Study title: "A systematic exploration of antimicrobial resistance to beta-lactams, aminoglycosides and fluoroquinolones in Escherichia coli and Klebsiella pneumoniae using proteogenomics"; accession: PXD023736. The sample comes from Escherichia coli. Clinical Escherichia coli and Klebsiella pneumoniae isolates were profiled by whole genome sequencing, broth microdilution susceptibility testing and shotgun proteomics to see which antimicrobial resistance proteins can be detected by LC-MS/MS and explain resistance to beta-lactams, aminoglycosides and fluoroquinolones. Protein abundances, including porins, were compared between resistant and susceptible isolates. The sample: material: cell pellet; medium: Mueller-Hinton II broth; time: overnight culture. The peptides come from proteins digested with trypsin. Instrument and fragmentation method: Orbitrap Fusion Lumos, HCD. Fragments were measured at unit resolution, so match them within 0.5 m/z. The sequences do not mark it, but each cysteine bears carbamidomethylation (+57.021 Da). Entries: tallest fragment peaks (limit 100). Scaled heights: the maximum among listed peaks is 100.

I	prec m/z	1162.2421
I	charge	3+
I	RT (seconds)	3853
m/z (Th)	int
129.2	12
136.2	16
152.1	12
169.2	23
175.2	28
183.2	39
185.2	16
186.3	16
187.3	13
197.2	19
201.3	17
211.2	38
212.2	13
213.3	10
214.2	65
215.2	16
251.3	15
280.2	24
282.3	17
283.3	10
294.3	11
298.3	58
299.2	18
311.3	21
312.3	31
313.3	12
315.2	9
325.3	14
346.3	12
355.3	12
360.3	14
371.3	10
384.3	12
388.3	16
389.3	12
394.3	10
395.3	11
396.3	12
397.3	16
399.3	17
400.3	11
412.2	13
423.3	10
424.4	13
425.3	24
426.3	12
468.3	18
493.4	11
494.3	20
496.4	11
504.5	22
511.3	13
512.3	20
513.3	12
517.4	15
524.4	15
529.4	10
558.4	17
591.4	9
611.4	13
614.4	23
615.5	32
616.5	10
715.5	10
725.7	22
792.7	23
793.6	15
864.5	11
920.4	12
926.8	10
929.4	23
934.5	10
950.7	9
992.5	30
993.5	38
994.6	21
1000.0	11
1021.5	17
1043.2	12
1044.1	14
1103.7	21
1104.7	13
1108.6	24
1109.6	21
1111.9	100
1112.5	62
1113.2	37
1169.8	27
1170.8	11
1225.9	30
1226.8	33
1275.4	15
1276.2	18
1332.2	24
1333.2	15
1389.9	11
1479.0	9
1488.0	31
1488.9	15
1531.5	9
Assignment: unassigned